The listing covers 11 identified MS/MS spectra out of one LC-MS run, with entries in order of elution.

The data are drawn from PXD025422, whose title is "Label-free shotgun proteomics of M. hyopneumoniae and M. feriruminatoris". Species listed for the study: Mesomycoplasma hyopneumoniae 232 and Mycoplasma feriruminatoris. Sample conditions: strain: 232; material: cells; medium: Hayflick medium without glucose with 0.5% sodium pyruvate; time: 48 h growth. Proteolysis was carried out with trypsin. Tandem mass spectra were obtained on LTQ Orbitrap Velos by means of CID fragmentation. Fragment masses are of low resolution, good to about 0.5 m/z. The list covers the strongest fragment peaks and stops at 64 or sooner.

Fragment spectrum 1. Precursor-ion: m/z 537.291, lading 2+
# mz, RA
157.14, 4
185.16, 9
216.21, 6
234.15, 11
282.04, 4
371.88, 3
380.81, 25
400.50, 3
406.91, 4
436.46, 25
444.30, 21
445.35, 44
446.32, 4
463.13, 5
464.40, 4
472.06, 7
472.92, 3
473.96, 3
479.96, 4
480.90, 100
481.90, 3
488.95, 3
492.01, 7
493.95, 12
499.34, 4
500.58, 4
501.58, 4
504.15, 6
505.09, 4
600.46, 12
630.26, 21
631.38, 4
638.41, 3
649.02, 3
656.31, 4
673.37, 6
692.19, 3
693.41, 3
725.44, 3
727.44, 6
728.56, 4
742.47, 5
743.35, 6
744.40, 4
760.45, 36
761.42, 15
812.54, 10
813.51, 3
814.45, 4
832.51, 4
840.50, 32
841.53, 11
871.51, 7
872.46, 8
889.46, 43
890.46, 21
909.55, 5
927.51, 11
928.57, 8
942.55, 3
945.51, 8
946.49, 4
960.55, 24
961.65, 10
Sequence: IAEC[Carbamidomethyl]RPISK
Confidence: 0.99
Not ruled out: none close
Modified residues: carbamidomethylation on C4; Chemical formula: C45H80N14O14S; Matched intensity: 76%; Protein's organism: Mesomycoplasma hyopneumoniae; Measured neutral mass: 1072.567 Da
Peaks accounted for:
157.14,a2
185.16,b2
216.21,y2-H2O
234.15,y2
380.81,y6++
436.46,y7-H2O++
444.30,y4
445.35,y7++
480.90,y8++
600.46,y5
630.26,b5
631.38,b5 isotope
727.44,b6
742.47,y6-H2O
760.45,y6
761.42,y6 isotope
840.50,b7
841.53,b7 isotope
871.51,y7-H2O
872.46,y7-NH3
889.46,y7
890.46,y7 isotope
909.55,b8-H2O
927.51,b8
928.57,b8 isotope
942.55,y8-H2O
960.55,y8
961.65,y8 isotope

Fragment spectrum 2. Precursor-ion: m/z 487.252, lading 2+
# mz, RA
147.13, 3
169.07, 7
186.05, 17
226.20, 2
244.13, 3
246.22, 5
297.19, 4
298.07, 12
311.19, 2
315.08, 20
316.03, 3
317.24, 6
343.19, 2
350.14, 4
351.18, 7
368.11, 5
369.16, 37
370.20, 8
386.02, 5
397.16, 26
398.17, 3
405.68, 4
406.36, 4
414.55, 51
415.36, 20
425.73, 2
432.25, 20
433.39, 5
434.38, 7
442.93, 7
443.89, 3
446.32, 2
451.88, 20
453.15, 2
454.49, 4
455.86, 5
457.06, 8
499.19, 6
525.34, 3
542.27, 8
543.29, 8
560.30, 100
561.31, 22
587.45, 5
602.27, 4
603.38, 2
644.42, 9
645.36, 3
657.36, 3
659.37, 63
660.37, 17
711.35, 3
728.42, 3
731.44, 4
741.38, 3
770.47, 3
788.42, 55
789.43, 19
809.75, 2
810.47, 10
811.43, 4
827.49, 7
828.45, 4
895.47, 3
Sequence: ANEVQDAVK
Confidence: 0.99
Not ruled out: none close
Modified residues: none; Chemical formula: C40H68N12O16; Matched intensity: 65%; Protein's organism: Mesomycoplasma hyopneumoniae; Measured neutral mass: 972.489 Da
Peaks accounted for:
147.13,y1
169.07,b2-NH3
186.05,b2
246.22,y2
297.19,b3-H2O
298.07,b3-NH3
315.08,b3
317.24,y3
397.16,b4-NH3
398.17,b4-NH3 isotope
432.25,y4
433.39,y4 isotope
451.88,y8++
543.29,y5-NH3
560.30,y5
561.31,y5 isotope
657.36,b6
659.37,y6
660.37,y6 isotope
711.35,b7-NH3
728.42,b7
770.47,y7-H2O
788.42,y7
789.43,y7 isotope
810.47,b8-NH3
811.43,b8-NH3 isotope
827.49,b8
828.45,b8 isotope

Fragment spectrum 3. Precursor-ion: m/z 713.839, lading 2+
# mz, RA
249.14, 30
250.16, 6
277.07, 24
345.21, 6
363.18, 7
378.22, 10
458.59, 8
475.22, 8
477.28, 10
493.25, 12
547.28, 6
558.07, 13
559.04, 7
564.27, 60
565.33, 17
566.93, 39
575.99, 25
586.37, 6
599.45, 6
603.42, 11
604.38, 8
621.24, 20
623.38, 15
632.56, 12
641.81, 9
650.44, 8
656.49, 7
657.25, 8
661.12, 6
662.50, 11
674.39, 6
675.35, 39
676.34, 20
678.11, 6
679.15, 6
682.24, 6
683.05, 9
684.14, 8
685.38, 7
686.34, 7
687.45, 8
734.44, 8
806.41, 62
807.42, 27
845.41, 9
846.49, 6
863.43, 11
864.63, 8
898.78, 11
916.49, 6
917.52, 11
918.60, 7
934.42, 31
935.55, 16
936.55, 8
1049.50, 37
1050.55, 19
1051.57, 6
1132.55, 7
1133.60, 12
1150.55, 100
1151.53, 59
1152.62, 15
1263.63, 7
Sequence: YLTDQIESNTDK
Confidence: 0.99
Not ruled out: none close
Modified residues: none; Chemical formula: C60H95N15O25; Matched intensity: 73%; Protein's organism: Mesomycoplasma hyopneumoniae; Measured neutral mass: 1425.663 Da
Peaks accounted for:
249.14,a2
277.07,b2
345.21,y3-H2O
363.18,y3
378.22,b3
475.22,b4-H2O
477.28,y4
493.25,b4
547.28,y5-NH3
564.27,y5
565.33,y5 isotope
566.93,y10-H2O++
575.99,y10++
603.42,b5-H2O
621.24,b5
623.38,y11-H2O++
632.56,y11++
734.44,b6
806.41,y7
807.42,y7 isotope
845.41,b7-H2O
863.43,b7
864.63,b7 isotope
916.49,y8-H2O
917.52,y8-NH3
918.60,y8-NH3 isotope
934.42,y8
935.55,y8 isotope
1049.50,y9
1050.55,y9 isotope
1132.55,y10-H2O
1133.60,y10-NH3
1150.55,y10
1151.53,y10 isotope

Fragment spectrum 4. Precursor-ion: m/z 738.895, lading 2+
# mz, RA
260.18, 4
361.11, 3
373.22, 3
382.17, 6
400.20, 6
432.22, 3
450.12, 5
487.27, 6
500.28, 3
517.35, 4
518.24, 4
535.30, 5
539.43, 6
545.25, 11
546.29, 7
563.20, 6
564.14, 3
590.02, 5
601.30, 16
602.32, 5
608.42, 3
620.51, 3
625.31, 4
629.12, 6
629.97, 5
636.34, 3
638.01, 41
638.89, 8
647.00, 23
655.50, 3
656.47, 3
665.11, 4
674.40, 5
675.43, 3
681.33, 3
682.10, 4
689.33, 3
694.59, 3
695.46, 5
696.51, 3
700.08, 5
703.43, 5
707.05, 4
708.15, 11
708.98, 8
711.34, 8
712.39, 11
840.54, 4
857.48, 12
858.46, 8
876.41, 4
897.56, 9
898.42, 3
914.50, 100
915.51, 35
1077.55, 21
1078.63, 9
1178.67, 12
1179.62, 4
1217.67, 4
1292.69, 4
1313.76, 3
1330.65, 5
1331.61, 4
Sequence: AINTYGQQNNLLK
Confidence: 0.99
Not ruled out: none close
Modified residues: none; Chemical formula: C64H105N19O21; Matched intensity: 70%; Protein's organism: Mesomycoplasma hyopneumoniae; Measured neutral mass: 1475.775 Da
Peaks accounted for:
260.18,y2
373.22,y3
382.17,b4-H2O
400.20,b4
487.27,y4
535.30,a5
545.25,b5-H2O
563.20,b5
601.30,y5
638.01,y11-H2O++
647.00,y11++
703.43,y12++
712.39,y6-NH3
857.48,y7
858.46,y7 isotope
876.41,b8
897.56,y8-NH3
898.42,y8-NH3 isotope
914.50,y8
915.51,y8 isotope
1077.55,y9
1078.63,y9 isotope
1178.67,y10
1179.62,y10 isotope
1217.67,b11
1292.69,y11
1330.65,b12
1331.61,b12 isotope

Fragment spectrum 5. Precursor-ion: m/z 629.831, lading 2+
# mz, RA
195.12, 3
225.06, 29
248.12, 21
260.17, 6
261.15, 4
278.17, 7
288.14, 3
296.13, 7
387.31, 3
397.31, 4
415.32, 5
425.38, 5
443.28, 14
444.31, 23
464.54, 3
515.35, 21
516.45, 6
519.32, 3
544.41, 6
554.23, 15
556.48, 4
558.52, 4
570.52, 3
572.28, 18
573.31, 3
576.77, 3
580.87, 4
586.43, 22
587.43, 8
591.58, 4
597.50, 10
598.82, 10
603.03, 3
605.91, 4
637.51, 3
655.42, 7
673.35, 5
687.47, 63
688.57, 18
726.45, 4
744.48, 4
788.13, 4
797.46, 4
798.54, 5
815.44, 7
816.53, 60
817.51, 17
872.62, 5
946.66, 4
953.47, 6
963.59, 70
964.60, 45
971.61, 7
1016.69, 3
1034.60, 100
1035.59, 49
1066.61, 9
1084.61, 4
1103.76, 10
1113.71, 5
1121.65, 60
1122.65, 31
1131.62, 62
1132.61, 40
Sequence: HSAFETAAGVLR
Confidence: 0.99
Not ruled out: none close
Modified residues: none; Chemical formula: C55H87N17O17; Matched intensity: 77%; Measured neutral mass: 1257.647 Da
Peaks accounted for:
225.06,b2
278.17,b3-H2O
288.14,y2
296.13,b3
387.31,y3
415.32,a4
425.38,b4-H2O
443.28,b4
444.31,y4
515.35,y5
516.45,y5 isotope
544.41,a5
554.23,b5-H2O
572.28,b5
573.31,b5 isotope
586.43,y6
587.43,y6 isotope
655.42,b6-H2O
673.35,b6
687.47,y7
688.57,y7 isotope
726.45,b7-H2O
744.48,b7
797.46,b8-H2O
798.54,y8-H2O
815.44,b8
816.53,y8
817.51,y8 isotope
953.47,b10-H2O
963.59,y9
964.60,y9 isotope
971.61,b10
1016.69,y10-H2O
1034.60,y10
1035.59,y10 isotope
1066.61,b11-H2O
1084.61,b11
1121.65,y11
1122.65,y11 isotope

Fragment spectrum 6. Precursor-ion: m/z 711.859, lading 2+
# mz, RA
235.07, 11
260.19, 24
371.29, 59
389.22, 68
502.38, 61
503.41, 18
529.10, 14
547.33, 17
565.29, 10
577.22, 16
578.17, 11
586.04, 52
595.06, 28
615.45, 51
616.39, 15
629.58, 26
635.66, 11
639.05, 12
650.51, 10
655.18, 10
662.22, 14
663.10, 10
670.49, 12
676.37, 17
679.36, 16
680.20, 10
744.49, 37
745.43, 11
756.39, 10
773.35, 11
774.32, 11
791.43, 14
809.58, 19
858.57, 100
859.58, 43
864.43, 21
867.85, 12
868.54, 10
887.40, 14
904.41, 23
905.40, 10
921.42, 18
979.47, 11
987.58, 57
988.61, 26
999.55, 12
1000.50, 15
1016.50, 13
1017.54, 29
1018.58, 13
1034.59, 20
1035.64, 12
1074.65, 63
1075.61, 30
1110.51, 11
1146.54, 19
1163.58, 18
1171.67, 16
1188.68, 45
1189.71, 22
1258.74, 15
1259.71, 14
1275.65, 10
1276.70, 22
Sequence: FSNSENELIEIK
Confidence: 0.99
Not ruled out: none close
Modified residues: none; Chemical formula: C62H99N15O23; Matched intensity: 77%; Protein's organism: Mesomycoplasma hyopneumoniae; Measured neutral mass: 1421.703 Da
Peaks accounted for:
235.07,b2
260.19,y2
371.29,y3-H2O
389.22,y3
502.38,y4
503.41,y4 isotope
547.33,b5-H2O
565.29,b5
586.04,y10-H2O++
595.06,y10++
615.45,y5
616.39,y5 isotope
662.22,b6-NH3
679.36,b6
744.49,y6
745.43,y6 isotope
791.43,b7-NH3
858.57,y7
859.58,y7 isotope
904.41,b8-NH3
905.40,b8-NH3 isotope
921.42,b8
987.58,y8
988.61,y8 isotope
1016.50,b9-H2O
1017.54,b9-NH3
1018.58,b9-NH3 isotope
1034.59,b9
1035.64,b9 isotope
1074.65,y9
1075.61,y9 isotope
1146.54,b10-NH3
1163.58,b10
1171.67,y10-NH3
1188.68,y10
1189.71,y10 isotope
1258.74,b11-H2O or y11-NH3
1275.65,y11
1276.70,b11

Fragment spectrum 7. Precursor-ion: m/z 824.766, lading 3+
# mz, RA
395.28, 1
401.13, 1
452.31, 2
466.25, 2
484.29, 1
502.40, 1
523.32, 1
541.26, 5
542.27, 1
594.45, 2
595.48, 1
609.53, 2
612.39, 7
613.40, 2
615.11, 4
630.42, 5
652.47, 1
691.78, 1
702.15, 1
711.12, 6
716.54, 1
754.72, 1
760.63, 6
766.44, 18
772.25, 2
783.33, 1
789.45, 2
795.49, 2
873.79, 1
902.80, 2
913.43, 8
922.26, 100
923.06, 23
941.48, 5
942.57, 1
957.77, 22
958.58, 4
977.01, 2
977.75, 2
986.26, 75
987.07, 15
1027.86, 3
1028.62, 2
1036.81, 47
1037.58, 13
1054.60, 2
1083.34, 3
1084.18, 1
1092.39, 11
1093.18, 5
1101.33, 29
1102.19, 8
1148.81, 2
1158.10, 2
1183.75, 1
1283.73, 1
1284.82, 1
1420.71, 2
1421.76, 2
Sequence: ASIETGAPILVHTQLGTMAYEAAK
Confidence: 0.99
Not ruled out: none close
Modified residues: none; Chemical formula: C109H178N28O35S; Matched intensity: 74%; Protein's organism: Mesomycoplasma hyopneumoniae; Measured neutral mass: 2471.276 Da
Peaks accounted for:
541.26,b6-H2O
542.27,b6-H2O isotope
612.39,b7-H2O
613.40,b7-H2O isotope
615.11,y17+++
630.42,b7
711.12,y13++
760.63,y14++
766.44,b15++ or y7-NH3
922.26,y17++
941.48,y9
942.57,y9 isotope
957.77,y18++
986.26,y19++
1036.81,y20++
1054.60,y10
1092.39,b21++ or y21-H2O++
1101.33,y21++
1158.10,y22++
1420.71,y13
1421.76,y13 isotope

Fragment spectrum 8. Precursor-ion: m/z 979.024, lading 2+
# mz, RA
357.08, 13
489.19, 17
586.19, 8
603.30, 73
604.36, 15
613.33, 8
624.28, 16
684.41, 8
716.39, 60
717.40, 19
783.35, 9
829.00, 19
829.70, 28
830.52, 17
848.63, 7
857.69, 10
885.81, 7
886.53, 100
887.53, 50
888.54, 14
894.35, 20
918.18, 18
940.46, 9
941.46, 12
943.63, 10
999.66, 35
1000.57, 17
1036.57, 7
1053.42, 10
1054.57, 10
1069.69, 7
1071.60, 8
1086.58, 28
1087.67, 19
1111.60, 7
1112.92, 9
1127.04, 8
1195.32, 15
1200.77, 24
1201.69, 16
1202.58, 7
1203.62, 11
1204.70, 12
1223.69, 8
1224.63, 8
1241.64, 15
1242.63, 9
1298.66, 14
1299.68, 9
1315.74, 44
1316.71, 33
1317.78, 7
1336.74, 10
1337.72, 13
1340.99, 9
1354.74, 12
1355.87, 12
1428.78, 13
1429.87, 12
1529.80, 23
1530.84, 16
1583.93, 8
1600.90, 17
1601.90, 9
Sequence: NEIATLDNSLGLINGGSLR
Confidence: 0.99
Not ruled out: none close
Modified residues: none; Chemical formula: C82H141N25O30; Matched intensity: 75%; Protein's organism: Mesomycoplasma hyopneumoniae; Measured neutral mass: 1956.033 Da
Peaks accounted for:
357.08,b3
489.19,y5
603.30,y6
604.36,y6 isotope
624.28,b6-H2O
716.39,y7
717.40,y7 isotope
848.63,y17-H2O++
857.69,y17++
886.53,y9
887.53,y9 isotope
940.46,b9-H2O
941.46,b9-NH3
999.66,y10
1000.57,y10 isotope
1069.69,y11-NH3
1071.60,b10
1086.58,y11
1087.67,y11 isotope
1111.60,b11-NH3
1200.77,y12
1201.69,y12 isotope
1223.69,b12-H2O
1241.64,b12
1242.63,b12 isotope
1298.66,y13-NH3
1299.68,y13-NH3 isotope
1315.74,y13
1316.71,y13 isotope
1336.74,b13-H2O
1337.72,b13-NH3
1354.74,b13
1355.87,b13 isotope
1428.78,y14
1429.87,y14 isotope
1529.80,y15
1530.84,y15 isotope
1583.93,y16-NH3
1600.90,y16
1601.90,y16 isotope

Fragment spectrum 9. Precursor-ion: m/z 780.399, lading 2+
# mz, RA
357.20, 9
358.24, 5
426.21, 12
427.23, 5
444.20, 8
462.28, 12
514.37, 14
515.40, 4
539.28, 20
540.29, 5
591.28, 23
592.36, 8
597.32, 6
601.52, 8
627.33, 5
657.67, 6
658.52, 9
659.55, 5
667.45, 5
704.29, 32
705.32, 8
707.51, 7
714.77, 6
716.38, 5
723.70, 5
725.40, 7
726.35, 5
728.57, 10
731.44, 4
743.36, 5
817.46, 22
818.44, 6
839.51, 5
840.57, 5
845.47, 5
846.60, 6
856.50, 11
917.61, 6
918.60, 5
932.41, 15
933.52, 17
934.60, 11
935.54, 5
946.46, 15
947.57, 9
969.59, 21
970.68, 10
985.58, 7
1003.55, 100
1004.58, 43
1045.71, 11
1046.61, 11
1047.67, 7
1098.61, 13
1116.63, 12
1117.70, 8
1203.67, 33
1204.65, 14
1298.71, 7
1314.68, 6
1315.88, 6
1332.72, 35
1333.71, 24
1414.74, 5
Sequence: NIESIGEILEEADK
Confidence: 0.90
Not ruled out: none close
Modified residues: none; Chemical formula: C66H110N16O27; Matched intensity: 71%; Protein's organism: Mesomycoplasma hyopneumoniae; Measured neutral mass: 1558.783 Da
Peaks accounted for:
357.20,b3
426.21,b4-H2O
444.20,b4
462.28,y4
539.28,b5-H2O
591.28,y5
592.36,y5 isotope
597.32,b6-NH3
704.29,y6
705.32,y6 isotope
725.40,b7-H2O
743.36,b7
817.46,y7
818.44,y7 isotope
839.51,b8-NH3
856.50,b8
946.46,y8
947.57,y8 isotope
969.59,b9
970.68,b9 isotope
985.58,y9-H2O
1003.55,y9
1004.58,y9 isotope
1098.61,b10
1116.63,y10
1117.70,y10 isotope
1203.67,y11
1204.65,y11 isotope
1298.71,b12
1314.68,y12-H2O
1332.72,y12
1333.71,y12 isotope

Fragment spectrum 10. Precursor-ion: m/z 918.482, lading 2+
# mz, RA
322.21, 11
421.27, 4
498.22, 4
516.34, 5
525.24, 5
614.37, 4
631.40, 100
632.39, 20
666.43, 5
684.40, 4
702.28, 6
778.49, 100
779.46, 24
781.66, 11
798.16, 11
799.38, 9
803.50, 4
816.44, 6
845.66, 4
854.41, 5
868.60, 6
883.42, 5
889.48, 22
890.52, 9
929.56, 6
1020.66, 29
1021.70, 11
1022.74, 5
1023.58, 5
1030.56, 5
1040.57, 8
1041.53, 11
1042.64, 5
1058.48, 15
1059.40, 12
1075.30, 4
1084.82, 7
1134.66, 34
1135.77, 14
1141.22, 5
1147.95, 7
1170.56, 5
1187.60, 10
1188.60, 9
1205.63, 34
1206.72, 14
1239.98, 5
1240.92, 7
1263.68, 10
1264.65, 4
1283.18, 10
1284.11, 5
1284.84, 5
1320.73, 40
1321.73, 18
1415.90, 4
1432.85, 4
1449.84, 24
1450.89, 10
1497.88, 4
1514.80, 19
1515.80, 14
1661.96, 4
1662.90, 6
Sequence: TTAIEGENIEFPLVFR
Confidence: 0.99
Not ruled out: none close
Modified residues: none; Chemical formula: C84H130N20O26; Matched intensity: 78%; Protein's organism: Mesomycoplasma hyopneumoniae; Measured neutral mass: 1834.949 Da
Peaks accounted for:
322.21,y2
421.27,y3
498.22,b5-H2O
614.37,y5-NH3
631.40,y5
684.40,b7-H2O
702.28,b7
778.49,y6
779.46,y6 isotope
816.44,b8
889.48,y7-H2O
929.56,b9
1020.66,y8
1021.70,y8 isotope
1030.56,a10
1040.57,b10-H2O
1041.53,b10-NH3
1042.64,b10-NH3 isotope
1058.48,b10
1059.40,b10 isotope
1134.66,y9
1135.77,y9 isotope
1187.60,b11-H2O
1205.63,b11
1206.72,b11 isotope
1263.68,y10
1264.65,y10 isotope
1320.73,y11
1321.73,y11 isotope
1415.90,b13
1432.85,y12-NH3
1449.84,y12
1450.89,y12 isotope
1497.88,b14-NH3
1514.80,b14
1515.80,b14 isotope
1661.96,b15

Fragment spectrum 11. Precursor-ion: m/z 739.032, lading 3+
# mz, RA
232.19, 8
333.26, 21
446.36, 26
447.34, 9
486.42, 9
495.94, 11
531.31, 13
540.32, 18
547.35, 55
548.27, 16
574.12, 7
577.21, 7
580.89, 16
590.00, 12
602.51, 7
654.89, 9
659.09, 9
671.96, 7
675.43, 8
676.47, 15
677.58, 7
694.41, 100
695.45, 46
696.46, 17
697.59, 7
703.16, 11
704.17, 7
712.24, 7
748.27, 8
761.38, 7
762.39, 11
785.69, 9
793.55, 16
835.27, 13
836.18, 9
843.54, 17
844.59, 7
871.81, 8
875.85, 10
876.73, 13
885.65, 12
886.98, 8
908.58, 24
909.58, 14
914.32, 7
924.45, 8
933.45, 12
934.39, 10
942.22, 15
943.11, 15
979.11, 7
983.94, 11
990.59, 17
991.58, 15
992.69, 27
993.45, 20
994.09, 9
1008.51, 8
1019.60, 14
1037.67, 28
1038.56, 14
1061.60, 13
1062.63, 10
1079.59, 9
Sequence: EMDKPFLM[Oxidation]AVEDVFTITGR
Confidence: 0.90
Not ruled out: EM[Oxidation]DKPFLMAVEDVFTITGR 0.10
The doubt is over which residue is modified.
Modified residues: oxidation on M8; Chemical formula: C98H155N23O31S2; Matched intensity: 67%; Protein's organism: Mesomycoplasma hyopneumoniae; Measured neutral mass: 2214.074 Da
Peaks accounted for (first sequence):
232.19,y2
333.26,y3
446.36,y4
447.34,y4 isotope
531.31,b9-H2O++
540.32,b9++
547.35,y5
548.27,y5 isotope
580.89,b10-H2O++
590.00,b10++
676.47,y6-H2O
677.58,y6-H2O isotope
694.41,y6
695.45,y6 isotope
712.24,b12++
761.38,b13++
793.55,y7
835.27,b14++
843.54,b7-H2O
844.59,b7-H2O isotope
885.65,b15++
908.58,y8
909.58,y8 isotope
942.22,b16++
990.59,b8-H2O
992.69,b17++
1008.51,b8
1019.60,y9-H2O
1037.67,y9
1038.56,y9 isotope
1061.60,b9-H2O
1062.63,b9-H2O isotope
1079.59,b9